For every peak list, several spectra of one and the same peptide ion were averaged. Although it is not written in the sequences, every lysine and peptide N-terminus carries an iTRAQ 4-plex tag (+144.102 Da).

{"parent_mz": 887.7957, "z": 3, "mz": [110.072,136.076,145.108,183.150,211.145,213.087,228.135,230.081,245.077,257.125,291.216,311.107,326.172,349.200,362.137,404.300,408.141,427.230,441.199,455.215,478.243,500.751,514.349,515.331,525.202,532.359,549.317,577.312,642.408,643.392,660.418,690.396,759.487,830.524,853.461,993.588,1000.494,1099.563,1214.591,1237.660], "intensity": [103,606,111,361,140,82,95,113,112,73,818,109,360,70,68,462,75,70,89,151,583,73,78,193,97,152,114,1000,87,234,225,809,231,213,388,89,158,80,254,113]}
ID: GFEVIYM(+15.99)VDPIDEYAVQQLK - 0.99
Mods: oxidation on M7
Chemical formula: C117[13C]6H189N25[15N]2O36S
Theoretical neutral mass: 2660.3651 Da
Matched intensity: 97%
Cleavages seen: 16 of 19
Order not shown by the fragments: G1-F2, P10-I11, D12-E13
Peak annotations: 136.08 is immonium Y | 145.11 is cleaved tag | 183.15 is int. PI-CO | 211.15 is int. PI | 213.09 is int. DP | 228.14 is int. VQ | 245.08 is int. DE | 257.13 is int. QQ | 291.22 is y1 | 311.11 is int. YM(+15.99) | 326.17 is int. DPI | 349.20 is b2 | 362.14 is int. M(+15.99)VD | 404.30 is y2 | 408.14 is int. DEY | 427.23 is int. AVQQ | 441.20 is int. DPID | 455.22 is int. PIDE | 478.24 is b3 | 514.35 is y3-H2O | 515.33 is y3-NH3 | 525.20 is int. YM(+15.99)VD | 532.36 is y3 | 549.32 is a4 | 577.31 is b4 | 642.41 is y4-H2O | 643.39 is y4-NH3 | 660.42 is y4 | 690.40 is b5 | 759.49 is y5 | 830.52 is y6 | 853.46 is b6 | 993.59 is y7 | 1000.49 is b7 | 1099.56 is b8 | 1214.59 is b9 | 1237.66 is y9

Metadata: The material is from Plasmodium falciparum. Precursor fragmentation: HCD.